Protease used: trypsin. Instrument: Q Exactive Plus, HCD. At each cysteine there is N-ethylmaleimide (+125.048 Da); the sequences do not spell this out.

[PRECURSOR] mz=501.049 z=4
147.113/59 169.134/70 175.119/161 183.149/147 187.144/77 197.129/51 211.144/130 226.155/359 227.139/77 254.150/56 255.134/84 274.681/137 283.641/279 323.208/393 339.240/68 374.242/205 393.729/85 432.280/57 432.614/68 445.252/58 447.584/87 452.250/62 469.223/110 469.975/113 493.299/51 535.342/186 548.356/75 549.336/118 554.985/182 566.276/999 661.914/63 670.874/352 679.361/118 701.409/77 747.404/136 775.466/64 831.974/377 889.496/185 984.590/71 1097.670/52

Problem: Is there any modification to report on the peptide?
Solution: None to report.

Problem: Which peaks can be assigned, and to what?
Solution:
m/z 175.119: y1+
m/z 469.223: y3+
m/z 566.276: y4+
m/z 283.641: y4++
m/z 679.361: y5+
m/z 889.496: y7+
m/z 445.252: y7++
m/z 670.874: y11++
m/z 447.584: y11+++
m/z 831.974: y14++
m/z 554.985: y14+++
m/z 211.144: b2+
m/z 339.240: b3+
m/z 984.590: b9+
m/z 661.914: b12++
m/z 183.149: a2+
m/z 226.155: internal PK
m/z 323.208: internal PKP
m/z 452.250: internal KPPE
m/z 548.356: internal PKPPK

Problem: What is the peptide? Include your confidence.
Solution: LPKPPKPPEKPILPYMR
Match confidence: confident, 99%

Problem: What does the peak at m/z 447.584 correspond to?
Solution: The peak at m/z 447.584 comes from y11+++, that is, the last 11 residues (PPEKPILPYMR), charge 3+.